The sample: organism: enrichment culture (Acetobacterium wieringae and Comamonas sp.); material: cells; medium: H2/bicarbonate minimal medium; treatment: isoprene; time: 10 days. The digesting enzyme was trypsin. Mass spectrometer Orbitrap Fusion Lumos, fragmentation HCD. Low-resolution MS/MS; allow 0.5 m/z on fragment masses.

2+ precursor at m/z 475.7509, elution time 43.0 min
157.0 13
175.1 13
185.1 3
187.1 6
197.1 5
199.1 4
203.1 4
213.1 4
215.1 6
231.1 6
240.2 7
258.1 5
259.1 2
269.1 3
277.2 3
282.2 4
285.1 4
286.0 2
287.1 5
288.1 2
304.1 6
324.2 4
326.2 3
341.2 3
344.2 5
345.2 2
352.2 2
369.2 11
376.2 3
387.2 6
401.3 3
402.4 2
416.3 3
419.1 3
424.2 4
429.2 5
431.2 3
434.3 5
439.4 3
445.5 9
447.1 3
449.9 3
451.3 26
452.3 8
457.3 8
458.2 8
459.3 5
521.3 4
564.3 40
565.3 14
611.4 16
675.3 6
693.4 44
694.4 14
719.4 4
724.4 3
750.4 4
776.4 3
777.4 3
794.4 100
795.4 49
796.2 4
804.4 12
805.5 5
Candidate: [+43.0058]-ITELFER
Assignment confidence: fairly confident
Close rivals: none
Modifications: carbamylation on the N-terminus
Precursor error: +0.4 ppm
Explained intensity: 64%
Bond coverage: 6 of 6
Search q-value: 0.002
Marked peaks: 175.1 (y1) | 304.1 (y2) | 451.3 (y3) | 564.3 (y4) | 693.4 (y5) | 794.4 (y6) | 157.0 (b1) | 258.1 (b2) | 387.2 (b3) | 287.1 (y2-NH3) | 675.3 (y5-H2O) | 777.4 (y6-NH3) | 240.2 (b2-H2O) | 369.2 (b3-H2O) | 452.3 (y3 13C) | 565.3 (y4 13C) | 694.4 (y5 13C) | 795.4 (y6 13C)